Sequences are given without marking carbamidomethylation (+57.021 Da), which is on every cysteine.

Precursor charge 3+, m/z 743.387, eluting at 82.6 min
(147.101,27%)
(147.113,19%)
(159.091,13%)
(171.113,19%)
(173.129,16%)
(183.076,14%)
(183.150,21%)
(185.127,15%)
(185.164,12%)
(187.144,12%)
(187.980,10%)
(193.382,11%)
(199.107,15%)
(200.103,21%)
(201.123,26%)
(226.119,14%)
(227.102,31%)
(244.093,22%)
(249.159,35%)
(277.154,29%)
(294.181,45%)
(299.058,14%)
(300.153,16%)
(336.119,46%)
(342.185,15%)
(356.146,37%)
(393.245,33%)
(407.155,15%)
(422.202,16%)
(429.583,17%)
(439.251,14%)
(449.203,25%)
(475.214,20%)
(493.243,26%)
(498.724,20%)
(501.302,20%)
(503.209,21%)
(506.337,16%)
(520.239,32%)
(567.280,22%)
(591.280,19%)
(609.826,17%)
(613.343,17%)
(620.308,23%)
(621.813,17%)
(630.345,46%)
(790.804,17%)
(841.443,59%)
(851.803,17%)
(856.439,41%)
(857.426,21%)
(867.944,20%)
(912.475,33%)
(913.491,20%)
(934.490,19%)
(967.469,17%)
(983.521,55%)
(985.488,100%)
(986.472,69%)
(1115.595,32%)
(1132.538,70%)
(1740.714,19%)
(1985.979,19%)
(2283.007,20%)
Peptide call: KTGEITPEEFLAAGDYLVFK
Chance of being right: 0.99
PTMs: none
Chemical formula: C104H158N22O32
Theoretical neutral mass: 2227.1413 Da
Explained intensity: 49%
Bonds covered: 11 of 19
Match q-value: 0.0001
Taxon: Madurella mycetomatis
Order not fixed by the main ion series: K1-T6, P7-E8, G14-Y16
Explained peaks: 147.11 is y1, 200.10 is int AAG, 244.09 is int AGD, 277.15 is y2-17, 294.18 is y2, 300.15 is int GEI, 336.12 is int GDY, 356.15 is int PEE, 393.25 is y3, 407.16 is int AGDY, 449.20 is int GDYL, 493.24 is b9^2, 503.21 is int PEEF, 506.34 is y4, 613.34 is y11-18^2, 630.35 is b6, 841.44 is y7, 856.44 is b8, 912.48 is y8, 967.47 is b9-18, 983.52 is y9, 985.49 is b9, 1132.54 is b10

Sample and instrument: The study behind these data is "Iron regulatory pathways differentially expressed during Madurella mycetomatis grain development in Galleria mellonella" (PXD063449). This sample is of Madurella mycetomatis origin. Conditions of this sample: strain: MM55; material: mycelia; treatment: iron limitation; time: 7 days; medium: iron-deplete yeast nitrogen base with glucose and glutamine, pH 6.5; extract: SDS lysate, FASP tryptic digest. Digestion was done with trypsin. The peptide ions were fragmented by HCD; the mass spectrometer was Q Exactive.